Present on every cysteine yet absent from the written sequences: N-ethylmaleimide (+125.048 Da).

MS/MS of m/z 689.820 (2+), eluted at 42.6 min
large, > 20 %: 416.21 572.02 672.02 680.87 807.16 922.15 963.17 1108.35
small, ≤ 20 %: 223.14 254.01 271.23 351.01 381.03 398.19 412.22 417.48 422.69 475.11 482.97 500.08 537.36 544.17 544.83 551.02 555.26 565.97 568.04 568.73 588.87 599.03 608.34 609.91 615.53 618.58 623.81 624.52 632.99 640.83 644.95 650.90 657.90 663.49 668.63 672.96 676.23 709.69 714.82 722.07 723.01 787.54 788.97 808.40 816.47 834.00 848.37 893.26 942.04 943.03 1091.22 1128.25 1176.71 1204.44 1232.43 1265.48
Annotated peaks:
416.21 y3
676.23 y5
807.16 y6
922.15 y7
1108.35 y8
632.99 y9(2+)
572.02 b4
834.00 b6
963.17 b7
1091.22 b8
1204.44 b9
398.19 y3-H2O
254.01 b2-NH3
544.17 a4
680.87 prec-H2O(2+)
Assignment: NRWDMMEQLR
Match confidence: 0.99
Modifications: none | Elemental formula: C57H91N19O17S2 | Theoretical neutral mass: 1377.6282 Da | Explained intensity: 58% | Bonds covered: 9 of 9 | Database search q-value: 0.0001 | Neutral mass: 1377.625 Da | Stretches of unproven order: none

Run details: Protein digestion was performed with trypsin. Measured on Orbitrap Fusion Lumos (CID). The fragment scans are low resolution (about ±0.5 m/z).